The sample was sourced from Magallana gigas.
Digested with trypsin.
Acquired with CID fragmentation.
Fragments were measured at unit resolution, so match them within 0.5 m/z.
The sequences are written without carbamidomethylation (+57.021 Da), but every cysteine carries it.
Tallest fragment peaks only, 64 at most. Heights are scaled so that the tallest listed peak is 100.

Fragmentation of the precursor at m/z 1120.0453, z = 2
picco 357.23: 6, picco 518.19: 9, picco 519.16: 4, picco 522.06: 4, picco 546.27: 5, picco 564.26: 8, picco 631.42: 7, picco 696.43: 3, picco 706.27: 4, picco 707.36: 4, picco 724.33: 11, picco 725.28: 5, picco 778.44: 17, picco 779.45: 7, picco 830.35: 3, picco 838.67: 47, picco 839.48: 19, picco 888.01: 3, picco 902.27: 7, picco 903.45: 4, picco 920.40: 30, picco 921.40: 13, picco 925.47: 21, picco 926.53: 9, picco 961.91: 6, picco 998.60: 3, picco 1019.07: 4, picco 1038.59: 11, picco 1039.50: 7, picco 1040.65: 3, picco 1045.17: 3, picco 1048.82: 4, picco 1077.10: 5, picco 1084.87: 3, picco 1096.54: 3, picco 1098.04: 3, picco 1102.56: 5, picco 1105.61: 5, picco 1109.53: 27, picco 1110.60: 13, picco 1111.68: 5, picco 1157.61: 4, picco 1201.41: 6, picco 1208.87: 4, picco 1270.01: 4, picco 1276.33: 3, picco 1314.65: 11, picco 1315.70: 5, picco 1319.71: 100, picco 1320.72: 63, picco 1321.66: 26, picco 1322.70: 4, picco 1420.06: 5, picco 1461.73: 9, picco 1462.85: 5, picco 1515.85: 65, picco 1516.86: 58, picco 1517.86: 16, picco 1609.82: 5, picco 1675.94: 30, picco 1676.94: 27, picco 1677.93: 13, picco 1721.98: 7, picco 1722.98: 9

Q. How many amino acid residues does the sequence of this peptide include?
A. 20 residues.

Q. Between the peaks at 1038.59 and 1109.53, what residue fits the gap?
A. It works out to 70.94, which fits alanine (A) (residue mass 71.04).

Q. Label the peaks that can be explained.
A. 518.19 y5, 631.42 y6 +I, 778.44 y7 +F, 925.47 y8 +F, 1038.59 y9 +L, 1109.53 y10 +A, 1319.71 y12 +PI, 1515.85 y14 +PV, 1675.94 y15 +C, 838.67 y15++, 888.01 y16++ +V, 1019.07 y18++ +DF, 564.26 b5, 724.33 b6 +C, 920.40 b8 +PV, 1314.65 b12, 1461.73 b13 +F, 1721.98 b15 +FI, 546.27 b5-H2O, 706.27 b6-H2O, 902.27 b8-H2O, 696.43 a6, 1102.56 a10, 519.16 y5 isotope, 725.28 b6 isotope, 779.45 y7 isotope, 903.45 b8-H2O isotope, 921.40 b8 isotope, 926.53 y8 isotope, 1039.50 y9 isotope, 1110.60 y10 isotope, 1315.70 b12 isotope, 1320.72 y12 isotope, 1462.85 b13 isotope, 1516.86 y14 isotope, 1676.94 y15 isotope, 1722.98 b15 isotope

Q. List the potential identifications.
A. SDDFVCPVPIALFFINGDGR
Probability: 99%

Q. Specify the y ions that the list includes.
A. y5, y6, y7, y8, y9, y10, y12, y14, y15, y16 and y18.

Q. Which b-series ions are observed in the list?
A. b5, b6, b8, b12, b13 and b15.

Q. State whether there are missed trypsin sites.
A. Zero missed sites.

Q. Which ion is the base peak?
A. m/z: 1319.71 | Ion: y12 | Description: the last 12 residues (PIALFFINGDGR), charge 1+